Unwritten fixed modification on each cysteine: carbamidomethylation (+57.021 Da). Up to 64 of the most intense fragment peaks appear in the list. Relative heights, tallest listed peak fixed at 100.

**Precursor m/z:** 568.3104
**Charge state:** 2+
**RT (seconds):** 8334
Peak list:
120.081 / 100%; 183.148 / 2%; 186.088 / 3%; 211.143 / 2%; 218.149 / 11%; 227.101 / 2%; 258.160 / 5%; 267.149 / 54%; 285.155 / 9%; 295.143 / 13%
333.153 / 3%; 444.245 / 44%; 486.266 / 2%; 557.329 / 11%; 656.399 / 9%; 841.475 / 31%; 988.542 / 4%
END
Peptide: FFGQVLPEAK
Confidence in the match: 99%
Not ruled out: -
Mass error: -1.0 ppm | Bonds covered: 6 of 9 | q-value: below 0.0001 | Protein: 3-hydroxydecanoyl-[acyl-carrier-protein] dehydratase (fabA, Q88FC4) | Protein positions: 113-122 | Observed mass: 1134.606 Da | Order not fixed by the main ion series: G3-Q4, P7-E8, A9-K10
Assignments:
| m/z | ion |
|---|---|
| 120.081 | imm. F |
| 183.148 | LP-CO internal |
| 186.088 | GQ internal |
| 211.143 | LP internal |
| 218.149 | y2 |
| 227.101 | PE internal |
| 267.149 | a2 |
| 285.155 | GQV internal |
| 295.143 | b2 |
| 333.153 | FGQ internal |
| 444.245 | y4 |
| 486.266 | y9-NH3++ |
| 557.329 | y5 |
| 656.399 | y6 |
| 841.475 | y8 |
| 988.542 | y9 |

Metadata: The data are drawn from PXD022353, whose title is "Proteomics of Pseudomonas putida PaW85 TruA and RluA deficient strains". The sample comes from Pseudomonas putida KT2440. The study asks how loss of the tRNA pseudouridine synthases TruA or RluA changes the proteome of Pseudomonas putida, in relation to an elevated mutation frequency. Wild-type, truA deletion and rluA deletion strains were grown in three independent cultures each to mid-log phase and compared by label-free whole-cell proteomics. Protease used: trypsin. Acquisition was done on LTQ Orbitrap XL.